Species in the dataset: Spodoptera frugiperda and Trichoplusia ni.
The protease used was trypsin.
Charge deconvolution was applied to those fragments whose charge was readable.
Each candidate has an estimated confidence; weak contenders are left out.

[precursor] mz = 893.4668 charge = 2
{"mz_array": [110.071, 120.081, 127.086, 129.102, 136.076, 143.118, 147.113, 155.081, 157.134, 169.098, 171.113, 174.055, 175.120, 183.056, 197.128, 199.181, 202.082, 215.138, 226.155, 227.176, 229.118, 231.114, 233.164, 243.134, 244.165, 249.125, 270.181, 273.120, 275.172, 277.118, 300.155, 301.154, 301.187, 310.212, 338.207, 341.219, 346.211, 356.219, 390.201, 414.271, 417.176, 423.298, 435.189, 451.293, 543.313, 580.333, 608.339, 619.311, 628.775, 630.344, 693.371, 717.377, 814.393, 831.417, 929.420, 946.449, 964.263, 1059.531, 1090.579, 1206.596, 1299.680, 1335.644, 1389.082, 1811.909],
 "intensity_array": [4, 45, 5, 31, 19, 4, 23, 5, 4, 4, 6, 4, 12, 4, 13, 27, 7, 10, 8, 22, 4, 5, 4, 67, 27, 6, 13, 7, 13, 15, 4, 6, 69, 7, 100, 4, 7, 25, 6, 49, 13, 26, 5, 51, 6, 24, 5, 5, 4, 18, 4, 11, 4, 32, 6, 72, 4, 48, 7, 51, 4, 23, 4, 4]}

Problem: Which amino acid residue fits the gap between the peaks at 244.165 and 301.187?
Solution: With a residue mass of 57.021, glycine (G) matches the gap of 57.022.

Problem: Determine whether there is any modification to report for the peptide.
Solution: Yes. Modification list: cyclisation to pyroglutamate on the N-terminus.

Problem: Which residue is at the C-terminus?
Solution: Lysine (K).

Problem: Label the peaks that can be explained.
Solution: 147.113 -> y1 +K; 244.165 -> y2 +P; 301.187 -> y3 +G; 414.271 -> y4 +L; 543.313 -> y5 +E; 630.344 -> y6 +S; 717.377 -> y7 +S; 831.417 -> y8 +N; 946.449 -> y9 +D; 1059.531 -> y10 +L; 1206.596 -> y11 +F; 1335.644 -> y12 +E; 338.207 -> b3 +(pyro)-QIL; 451.293 -> b4 +L; 580.333 -> b5 +E; 129.102 -> y1-H2O; 226.155 -> y2-H2O; 814.393 -> y8-NH3; 929.420 -> y9-NH3; 197.128 -> a2; 310.212 -> a3; 423.298 -> a4; 127.086 -> int GP-CO; 143.118 -> int LG-CO; 155.081 -> int GP; 171.113 -> int LG; 199.181 -> int IL-CO; 202.082 -> int NS; 215.138 -> int LE-CO; 227.176 -> int IL; 229.118 -> int LD; 243.134 -> int LE; 249.125 -> int EF-CO; 277.118 -> int EF; 300.155 -> int ELG; 356.219 -> int LLE; 390.201 -> int LEF; 120.081 -> immonium F

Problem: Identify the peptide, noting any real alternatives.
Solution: (pyro)-QILLEFLDNSSELGPK
Certainty: secure

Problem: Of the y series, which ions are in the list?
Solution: y1, y2, y3, y4, y5, y6, y7, y8, y9, y10, y11 and y12.

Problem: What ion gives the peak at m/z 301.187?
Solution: Identity of m/z 301.187: y3 - the last 3 residues (GPK), charge 1+.